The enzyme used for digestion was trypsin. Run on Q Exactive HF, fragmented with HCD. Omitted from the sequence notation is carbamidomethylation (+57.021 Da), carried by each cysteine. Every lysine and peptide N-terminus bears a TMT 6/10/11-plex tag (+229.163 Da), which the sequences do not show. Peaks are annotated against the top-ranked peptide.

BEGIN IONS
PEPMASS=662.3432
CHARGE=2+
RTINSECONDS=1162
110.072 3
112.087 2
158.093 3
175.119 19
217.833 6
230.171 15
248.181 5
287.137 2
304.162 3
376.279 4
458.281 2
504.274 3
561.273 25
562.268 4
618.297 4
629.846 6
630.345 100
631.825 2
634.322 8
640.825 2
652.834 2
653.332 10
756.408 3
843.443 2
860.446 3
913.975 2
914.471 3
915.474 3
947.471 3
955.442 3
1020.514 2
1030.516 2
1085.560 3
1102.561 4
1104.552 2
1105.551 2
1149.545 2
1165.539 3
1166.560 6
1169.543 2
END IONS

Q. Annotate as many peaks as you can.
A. 112.087 imm R-NH3 | 158.093 y1-NH3 | 175.119 y1 | 230.171 tag ion | 287.137 y2-NH3 | 304.162 y2 | 504.274 y4 | 653.332 parent-H2O++ | 756.408 b5-CH4SO | 860.446 y7 | 947.471 y8 | 1020.514 b7 | 1085.560 b8-CH4SO | 1149.545 b8

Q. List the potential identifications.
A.
#1 M[Oxidation]SVQESLER [99%]

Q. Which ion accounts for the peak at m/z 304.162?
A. Ion y2 is the peak at m/z 304.162: the last 2 residues (ER), charge 1+.